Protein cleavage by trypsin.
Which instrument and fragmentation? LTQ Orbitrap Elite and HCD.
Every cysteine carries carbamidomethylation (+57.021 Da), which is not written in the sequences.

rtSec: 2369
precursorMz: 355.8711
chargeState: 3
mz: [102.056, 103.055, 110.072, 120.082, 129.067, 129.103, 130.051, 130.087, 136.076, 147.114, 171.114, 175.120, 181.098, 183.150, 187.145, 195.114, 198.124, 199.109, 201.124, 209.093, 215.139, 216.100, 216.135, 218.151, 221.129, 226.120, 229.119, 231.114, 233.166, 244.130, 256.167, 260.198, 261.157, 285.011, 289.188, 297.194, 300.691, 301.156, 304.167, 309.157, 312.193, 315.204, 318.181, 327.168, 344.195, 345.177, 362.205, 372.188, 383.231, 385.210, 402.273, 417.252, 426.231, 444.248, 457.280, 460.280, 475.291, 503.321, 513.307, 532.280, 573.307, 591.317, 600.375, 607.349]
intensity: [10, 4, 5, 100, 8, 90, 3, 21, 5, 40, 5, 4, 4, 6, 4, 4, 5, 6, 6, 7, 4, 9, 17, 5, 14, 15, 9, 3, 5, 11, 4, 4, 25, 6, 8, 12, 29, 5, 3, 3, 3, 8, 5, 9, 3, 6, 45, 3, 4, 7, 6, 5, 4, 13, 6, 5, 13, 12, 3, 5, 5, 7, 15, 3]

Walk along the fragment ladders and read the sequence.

The 3+ precursor at m/z 355.8711 corresponds to a neutral mass of 1064.591 Da.

Reading the y ions from the C-terminus, with water plus a proton (19.018) as the start:
y1 147.114: +128.096 = K
y2 261.157: +114.043 = N
y3 362.205: +101.048 = T
y4 475.291: +113.086 = L/I
Interval from the last y ion to the full peptide (MH+): 590.31 = an unassigned stretch

The b-ion series, read from the N-terminus, with a start of 1.007 (one proton):
b2 216.135: +215.128 = a gap (could be K + S, in either order)
b3 315.204: +99.069 = V
b4 444.248: +129.044 = E
b5 591.317: +147.069 = F

Sequence with mass gaps: <215.128>VEFLTNK. Read L as L or I.

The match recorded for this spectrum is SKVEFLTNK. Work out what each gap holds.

215.128 = SK (calculated 215.127)
Calculated mass 1064.587 Da; observed 1064.591 Da.

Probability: 0.99
Peaks accounted for: imm(E) = 102.06, imm(F) = 120.08, y1-H2O = 129.10, y1-NH3 = 130.09, y1 = 147.11, int. LT-CO = 187.15, b2-H2O = 198.12, b2-NH3 = 199.11, int. VE-CO = 201.12, int. LT = 215.14, int. TN = 216.10, b2 = 216.14, int. VE = 229.12, y2-NH3 = 244.13, y2 = 261.16, b3-H2O = 297.19, b3 = 315.20, y3-H2O = 344.20, y3-NH3 = 345.18, y3 = 362.21, b4 = 444.25, y4-H2O = 457.28, y4 = 475.29, b5-H2O = 573.31, b5 = 591.32